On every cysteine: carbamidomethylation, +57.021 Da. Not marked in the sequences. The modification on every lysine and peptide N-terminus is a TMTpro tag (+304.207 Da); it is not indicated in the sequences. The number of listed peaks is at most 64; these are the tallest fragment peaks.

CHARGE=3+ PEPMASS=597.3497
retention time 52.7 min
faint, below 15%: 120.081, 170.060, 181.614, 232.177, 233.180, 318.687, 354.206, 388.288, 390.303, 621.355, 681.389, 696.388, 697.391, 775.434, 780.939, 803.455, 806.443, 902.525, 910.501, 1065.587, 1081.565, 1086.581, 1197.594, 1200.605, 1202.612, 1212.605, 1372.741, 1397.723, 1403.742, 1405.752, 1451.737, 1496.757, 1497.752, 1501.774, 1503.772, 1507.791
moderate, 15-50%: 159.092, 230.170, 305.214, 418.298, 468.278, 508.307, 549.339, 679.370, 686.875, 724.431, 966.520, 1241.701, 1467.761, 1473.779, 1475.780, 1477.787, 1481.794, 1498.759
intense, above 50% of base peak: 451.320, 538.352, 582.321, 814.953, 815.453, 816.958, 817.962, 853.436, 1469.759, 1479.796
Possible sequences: unassigned
Neutral mass: 1789.027 Da

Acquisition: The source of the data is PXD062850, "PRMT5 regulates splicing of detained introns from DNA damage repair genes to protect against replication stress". Sample organism: Homo sapiens. Sample conditions: material: Merkel cell carcinoma cells. Proteolytic enzyme: trypsin. Peptides were fragmented with HCD and the spectra were recorded on Orbitrap Eclipse.